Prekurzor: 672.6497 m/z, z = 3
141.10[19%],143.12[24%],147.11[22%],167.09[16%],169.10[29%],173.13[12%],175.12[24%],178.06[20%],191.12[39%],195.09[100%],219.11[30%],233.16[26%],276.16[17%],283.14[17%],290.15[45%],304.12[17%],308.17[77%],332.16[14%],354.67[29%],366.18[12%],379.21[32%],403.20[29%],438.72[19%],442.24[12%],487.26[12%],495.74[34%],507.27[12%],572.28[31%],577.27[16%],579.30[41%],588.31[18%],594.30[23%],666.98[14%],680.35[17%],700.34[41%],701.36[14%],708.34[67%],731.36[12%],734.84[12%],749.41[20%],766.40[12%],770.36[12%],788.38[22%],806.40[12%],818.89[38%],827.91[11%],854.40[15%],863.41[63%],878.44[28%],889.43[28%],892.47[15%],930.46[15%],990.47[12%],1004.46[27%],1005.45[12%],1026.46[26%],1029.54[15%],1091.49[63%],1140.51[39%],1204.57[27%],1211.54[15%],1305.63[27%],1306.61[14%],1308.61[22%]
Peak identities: y1 (175.12) | y4 (572.28) | y5 (700.34) | y6 (863.41) | y7 (1026.46) | y8 (1140.51) | y9 (1211.54) | y10 (1308.61) | b4 (442.24) | b5 (579.30) | b5 2+ (290.15) | b6 (708.34) | b6 2+ (354.67) | b7 2+ (403.20) | b8 2+ (438.72) | b9 (990.47) | b9 2+ (495.74) | b10 2+ (577.27) | b7-NH3 (788.38) | a6 (680.35) | p-NH3 3+ (666.98) | int(PAN) (283.14) | int(GLH) (308.17)
Potential peptides:
  DRGLHEPANYYQAYYR [firm]
Calculated monoisotopic mass: 2014.9286 Da; Precursor mass error: -0.6 ppm; Share of listed intensity explained: 44%; Order not fixed by the main ion series: D1-L4, A13-Y15

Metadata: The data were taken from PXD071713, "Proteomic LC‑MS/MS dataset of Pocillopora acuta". Source organism: Pocillopora acuta. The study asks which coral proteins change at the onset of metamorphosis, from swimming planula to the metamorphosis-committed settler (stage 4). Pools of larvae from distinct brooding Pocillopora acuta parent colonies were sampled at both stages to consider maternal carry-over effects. Sample details: material: whole larvae (pool of 10); time: stage 4 settler. Digestion protease: trypsin. Peptides were fragmented with HCD and the spectra were recorded on Q Exactive HF.